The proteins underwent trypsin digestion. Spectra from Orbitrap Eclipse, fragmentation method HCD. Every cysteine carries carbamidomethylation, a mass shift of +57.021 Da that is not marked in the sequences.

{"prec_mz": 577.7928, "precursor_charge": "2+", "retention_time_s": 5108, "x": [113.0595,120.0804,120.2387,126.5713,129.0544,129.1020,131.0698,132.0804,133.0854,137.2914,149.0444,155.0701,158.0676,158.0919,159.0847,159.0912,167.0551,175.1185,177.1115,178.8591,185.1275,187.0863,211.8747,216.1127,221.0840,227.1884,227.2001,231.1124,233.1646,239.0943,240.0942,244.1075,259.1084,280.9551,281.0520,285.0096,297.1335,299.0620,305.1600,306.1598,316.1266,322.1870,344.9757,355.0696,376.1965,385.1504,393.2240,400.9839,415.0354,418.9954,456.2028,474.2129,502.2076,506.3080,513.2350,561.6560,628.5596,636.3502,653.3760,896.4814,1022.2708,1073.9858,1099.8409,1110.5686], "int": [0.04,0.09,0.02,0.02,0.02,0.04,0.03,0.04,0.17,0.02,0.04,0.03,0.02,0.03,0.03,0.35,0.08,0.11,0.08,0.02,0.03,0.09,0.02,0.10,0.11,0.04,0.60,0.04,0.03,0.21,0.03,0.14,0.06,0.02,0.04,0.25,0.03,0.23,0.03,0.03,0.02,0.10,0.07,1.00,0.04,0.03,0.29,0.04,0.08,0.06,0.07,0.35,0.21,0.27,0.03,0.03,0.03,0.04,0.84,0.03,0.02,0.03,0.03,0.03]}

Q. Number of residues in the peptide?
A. 9 residues long.

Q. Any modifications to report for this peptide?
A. Yes. The peptide carries the following: cyclisation to pyroglutamate on the N-terminus.

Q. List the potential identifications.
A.
1) [-17.0265]-QFGWFIAFR (confidence 99%)

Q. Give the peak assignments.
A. 175.1185 y1 +R, 322.1870 y2 +F, 393.2240 y3 +A, 506.3080 y4 +I, 653.3760 y5 +F, 896.4814 y7 +GW, 259.1084 b2 +[-17.0265]-QF, 316.1266 b3 +G, 502.2076 b4 +W, 158.0919 y1-NH3, 305.1600 y2-NH3, 376.1965 y3-NH3, 636.3502 y5-NH3, 231.1124 a2, 474.2129 a4, 120.0804 F immonium, 159.0912 W immonium

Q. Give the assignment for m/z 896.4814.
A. m/z 896.4814 represents y7, namely the last 7 residues (GWFIAFR), charge 1+.

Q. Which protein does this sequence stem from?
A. Protein spinster (spin, Q9GQQ0), residues 202 to 210; it is shared, with other genes numbering 1.

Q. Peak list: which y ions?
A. y1, y2, y3, y4, y5 and y7.

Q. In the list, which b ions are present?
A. b2, b3 and b4.